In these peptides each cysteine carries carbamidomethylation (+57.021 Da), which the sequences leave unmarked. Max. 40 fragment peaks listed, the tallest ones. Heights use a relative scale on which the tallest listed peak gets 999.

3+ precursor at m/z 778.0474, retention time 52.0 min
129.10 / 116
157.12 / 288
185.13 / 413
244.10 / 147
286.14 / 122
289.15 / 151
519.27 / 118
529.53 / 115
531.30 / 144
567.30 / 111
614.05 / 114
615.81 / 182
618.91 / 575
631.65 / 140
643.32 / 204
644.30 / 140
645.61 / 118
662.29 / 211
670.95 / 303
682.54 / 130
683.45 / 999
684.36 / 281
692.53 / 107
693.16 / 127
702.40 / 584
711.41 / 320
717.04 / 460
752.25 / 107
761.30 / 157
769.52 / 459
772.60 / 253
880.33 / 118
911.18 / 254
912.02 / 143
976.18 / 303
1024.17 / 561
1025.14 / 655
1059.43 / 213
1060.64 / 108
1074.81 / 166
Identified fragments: 289.15 y2+ | 531.30 y4+ | 662.29 y5+ | 631.65 y10++ | 911.18 y15++ | 1024.17 y17++ | 683.45 y17+++ | 1074.81 y18++ | 185.13 b2+ | 286.14 b3+ | 157.12 a2+ or y1-H2O+
Possible peptides:
#1 ALTPECTQAVENDKLMIENR (prob. 90%)
Chemical formula: C96H162N28O35S2
Calculated monoisotopic mass: 2331.1199 Da
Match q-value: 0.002
Neutral mass: 2331.120 Da
Stretches of unproven order: A1-L2, P4-E5, C6-V10, E11-L15, I17-E18, N19-R20

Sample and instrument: The digestion used trypsin. Fragmentation: HCD; instrument: Orbitrap Fusion. The fragment scans are low resolution (about ±0.5 m/z).